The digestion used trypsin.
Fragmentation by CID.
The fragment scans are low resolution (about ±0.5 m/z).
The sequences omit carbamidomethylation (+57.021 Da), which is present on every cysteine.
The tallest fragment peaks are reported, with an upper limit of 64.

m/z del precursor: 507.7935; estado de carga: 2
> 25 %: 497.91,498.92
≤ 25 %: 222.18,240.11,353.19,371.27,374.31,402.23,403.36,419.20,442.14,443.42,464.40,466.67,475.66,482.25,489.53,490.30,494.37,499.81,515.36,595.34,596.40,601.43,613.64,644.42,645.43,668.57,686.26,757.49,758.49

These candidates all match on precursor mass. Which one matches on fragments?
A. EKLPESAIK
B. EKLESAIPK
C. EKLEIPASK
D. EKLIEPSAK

It's C: EKLEIPASK. Matched b and y fragment ions: 4 for A, 6 for B, 8 for C and 6 for D.

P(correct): 0.99
Ions assigned:
mz,ion
240.11,b2-H2O+
353.19,b3-H2O+
371.27,b3+
402.23,y4+
403.36,y4+ isotope
443.42,y8++
482.25,b4-H2O+
498.92,prec-H2O++
515.36,y5+
595.34,b5-H2O+
644.42,y6+
645.43,y6+ isotope
757.49,y7+
758.49,y7+ isotope